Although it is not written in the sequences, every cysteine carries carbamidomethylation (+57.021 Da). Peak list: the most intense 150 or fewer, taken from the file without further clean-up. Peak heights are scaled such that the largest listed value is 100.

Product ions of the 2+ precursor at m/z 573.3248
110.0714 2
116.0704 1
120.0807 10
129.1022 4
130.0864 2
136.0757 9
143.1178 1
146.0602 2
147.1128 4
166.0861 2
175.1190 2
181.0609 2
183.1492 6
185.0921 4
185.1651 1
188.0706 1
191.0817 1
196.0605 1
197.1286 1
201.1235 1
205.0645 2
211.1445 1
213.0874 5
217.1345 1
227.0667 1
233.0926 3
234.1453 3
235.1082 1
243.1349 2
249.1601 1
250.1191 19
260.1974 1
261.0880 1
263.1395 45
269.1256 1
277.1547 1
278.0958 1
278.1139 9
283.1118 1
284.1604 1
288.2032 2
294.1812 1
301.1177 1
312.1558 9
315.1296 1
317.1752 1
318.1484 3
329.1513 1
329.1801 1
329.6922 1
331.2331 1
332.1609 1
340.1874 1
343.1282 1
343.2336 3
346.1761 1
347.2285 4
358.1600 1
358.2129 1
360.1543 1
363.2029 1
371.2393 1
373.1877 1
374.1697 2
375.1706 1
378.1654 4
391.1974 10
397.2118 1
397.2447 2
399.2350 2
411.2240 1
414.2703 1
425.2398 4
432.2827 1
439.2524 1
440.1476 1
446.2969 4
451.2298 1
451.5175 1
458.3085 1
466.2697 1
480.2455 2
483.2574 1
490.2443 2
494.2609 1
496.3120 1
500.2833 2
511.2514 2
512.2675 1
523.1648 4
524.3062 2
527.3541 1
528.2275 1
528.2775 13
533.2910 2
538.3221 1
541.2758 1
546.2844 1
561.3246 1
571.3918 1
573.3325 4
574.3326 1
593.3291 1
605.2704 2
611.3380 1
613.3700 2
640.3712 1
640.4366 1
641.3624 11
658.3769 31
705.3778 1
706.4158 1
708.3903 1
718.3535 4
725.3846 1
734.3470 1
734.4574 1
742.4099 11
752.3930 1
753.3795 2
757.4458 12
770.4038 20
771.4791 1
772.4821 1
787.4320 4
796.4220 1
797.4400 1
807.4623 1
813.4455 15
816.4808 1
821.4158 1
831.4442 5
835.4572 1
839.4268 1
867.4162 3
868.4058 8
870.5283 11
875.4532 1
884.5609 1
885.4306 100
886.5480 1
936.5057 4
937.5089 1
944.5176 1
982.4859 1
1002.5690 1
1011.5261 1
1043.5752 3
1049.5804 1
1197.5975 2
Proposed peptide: NM[+15.9949]IMILAPVK
Estimated probability: 85%
Close rivals: anything else - 15%
Modifications: oxidation on M2
Intensity explained: 4%
Cleavages seen: 7 of 9
Residues the ladder does not order: N1-M2, P8-V9
Annotated peaks: 129.10 = y1-H2O | 130.09 = y1-NH3 | 147.11 = y1 | 343.23 = y3 | 397.24 = y4-NH3 | 414.27 = y4 | 527.35 = y5 | 640.44 = y6 | 771.48 = y7 | 772.48 = y7 isotope | 884.56 = y8

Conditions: Proteolysis was carried out with trypsin. Mass spectrometer used: Orbitrap Exploris 480.